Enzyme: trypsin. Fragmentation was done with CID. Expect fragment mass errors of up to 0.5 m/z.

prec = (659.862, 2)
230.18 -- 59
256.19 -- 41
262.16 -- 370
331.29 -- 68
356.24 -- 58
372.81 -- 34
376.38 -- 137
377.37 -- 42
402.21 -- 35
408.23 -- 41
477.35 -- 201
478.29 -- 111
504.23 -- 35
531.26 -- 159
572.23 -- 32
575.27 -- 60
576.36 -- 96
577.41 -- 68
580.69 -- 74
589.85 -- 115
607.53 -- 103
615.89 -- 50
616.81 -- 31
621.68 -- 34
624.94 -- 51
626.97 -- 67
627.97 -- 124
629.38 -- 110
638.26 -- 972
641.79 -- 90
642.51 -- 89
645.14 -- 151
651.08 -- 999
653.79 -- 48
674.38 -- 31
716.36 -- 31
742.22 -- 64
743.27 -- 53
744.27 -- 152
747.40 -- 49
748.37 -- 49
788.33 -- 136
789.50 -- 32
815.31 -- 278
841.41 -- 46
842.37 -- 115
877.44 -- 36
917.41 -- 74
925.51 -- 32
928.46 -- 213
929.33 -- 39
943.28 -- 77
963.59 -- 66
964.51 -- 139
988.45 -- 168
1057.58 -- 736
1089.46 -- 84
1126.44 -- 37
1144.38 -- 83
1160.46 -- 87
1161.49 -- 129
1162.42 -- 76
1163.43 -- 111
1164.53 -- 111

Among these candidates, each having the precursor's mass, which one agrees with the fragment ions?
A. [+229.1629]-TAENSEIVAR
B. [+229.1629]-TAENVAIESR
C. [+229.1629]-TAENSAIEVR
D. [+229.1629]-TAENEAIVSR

B: [+229.1629]-TAENVAIESR. Looking at matched b and y ions, we get 9 for A, 16 for B, 9 for C and 11 for D.

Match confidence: secure
Ions assigned: 651.08: precursor-H2O++, 1057.58: b8, 262.16: y2, 815.31: b6, 928.46: b7, 988.45: y9, 531.26: b3, 744.27: b5, 645.14: b4, 788.33: y7, 1144.38: b9, 917.41: y8, 331.29: b1, 575.27: y5, 929.33: b7 isotope, 1126.44: b9-H2O, 402.21: b2, 504.23: y4, 789.50: y7 isotope, 674.38: y6, 716.36: a5